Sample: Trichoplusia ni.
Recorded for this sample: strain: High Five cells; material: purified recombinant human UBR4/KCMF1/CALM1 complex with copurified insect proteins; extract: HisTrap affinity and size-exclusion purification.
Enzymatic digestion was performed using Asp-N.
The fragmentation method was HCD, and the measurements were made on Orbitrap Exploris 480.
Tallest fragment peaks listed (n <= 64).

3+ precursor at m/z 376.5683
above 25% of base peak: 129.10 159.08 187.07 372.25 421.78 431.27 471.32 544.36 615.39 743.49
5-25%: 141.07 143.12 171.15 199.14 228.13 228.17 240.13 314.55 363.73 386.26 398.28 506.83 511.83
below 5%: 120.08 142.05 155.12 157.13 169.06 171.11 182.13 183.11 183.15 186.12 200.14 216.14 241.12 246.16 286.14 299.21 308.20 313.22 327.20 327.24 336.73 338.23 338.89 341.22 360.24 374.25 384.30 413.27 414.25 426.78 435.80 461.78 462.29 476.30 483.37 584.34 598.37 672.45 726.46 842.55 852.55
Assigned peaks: y2 +RA 246.16, y3 +K 374.25, y4 +G 431.27, y4++ 216.14, y5 +I 544.36, y6 +A 615.39, y6++ 308.20, y7 +K 743.49, y7++ 372.25, y8 +V 842.55, y8++ 421.78, y9++ +V 471.32, y9+++ 314.55, y10++ +A 506.83, y10+++ 338.23, b2 +DA 187.07, b3 +V 286.14, b6 +VKA 584.34, y4-NH3 414.25, y6-NH3 598.37, y7-NH3 726.46, y7-NH3++ 363.73, y8-NH3++ 413.27, b2-H2O 169.06, a2 159.08, internal-AV-CO 143.12, internal-AV 171.11, internal-VV-CO 171.15, internal-GK 186.12, internal-VV 199.14, internal-KA 200.14, internal-VK 228.17, internal-VKA 299.21, internal-KAI 313.22, internal-VVK 327.24, internal-AVVK 398.28
Sequence: DAVVKAIGKRA (0.99)
Chemical formula: C49H90N16O14
Precursor mass error: +0.7 ppm
Intensity explained: 78%
Backbone bonds with an ion: 9 of 10
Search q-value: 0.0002
Protein match: Large ribosomal subunit protein eL6 (LOC113503104, A0A7E5WJ27)
Neutral mass: 1126.683 Da